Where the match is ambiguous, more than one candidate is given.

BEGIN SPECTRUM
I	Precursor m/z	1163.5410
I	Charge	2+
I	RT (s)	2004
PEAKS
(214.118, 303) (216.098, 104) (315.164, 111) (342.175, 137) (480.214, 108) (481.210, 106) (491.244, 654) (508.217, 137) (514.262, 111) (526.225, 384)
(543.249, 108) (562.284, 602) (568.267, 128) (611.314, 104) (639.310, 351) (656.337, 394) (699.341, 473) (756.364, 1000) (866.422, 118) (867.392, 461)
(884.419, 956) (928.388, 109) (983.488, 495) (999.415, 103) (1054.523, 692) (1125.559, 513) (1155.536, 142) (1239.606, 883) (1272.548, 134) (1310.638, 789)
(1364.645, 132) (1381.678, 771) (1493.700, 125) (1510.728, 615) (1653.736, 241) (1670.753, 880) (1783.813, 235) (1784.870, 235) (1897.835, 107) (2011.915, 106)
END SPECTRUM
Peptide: AAATNNLC(cam)EAANAAVQGHASQEK (0.99)
Elemental formula: C93H152N32O36S
Explained intensity: 92%
Bond coverage: 16 of 22
Protein match: Talin-1 (TLN1, Q9Y490)
Protein positions: 2401-2423
Protein's organism: Homo sapiens
Neutral mass: 2325.067 Da
Identified fragments:
756.364: y(7)
884.419: y(8)
1239.606: y(12)
1670.753: y(16)
1310.638: y(13)
1381.678: y(14)
1054.523: y(10)
491.244: y(4)
1510.728: y(15)
562.284: y(5)
1125.559: y(11)
983.488: y(9)
699.341: y(6)
867.392: y(8)-NH3
656.337: b(7)
526.225: b(6)-NH3
639.310: b(7)-NH3
214.118: b(3)
1653.736: y(16)-NH3
1783.813: y(17)
342.175: int. NNL
1272.548: b(13)
1364.645: y(14)-NH3
1493.700: y(15)-NH3
866.422: y(8)-H2O
315.164: b(4)
928.388: b(9)-NH3
543.249: b(6)
2011.915: y(19)
216.098: int. TN
999.415: b(10)-NH3

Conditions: Sample from Homo sapiens. The sample: clinical group: rheumatoid arthritis; material: CD14+ monocytes; treatment: tocilizumab; time: 4 months; method: LC-MS/MS Q Exactive. Fragmentation | HCD.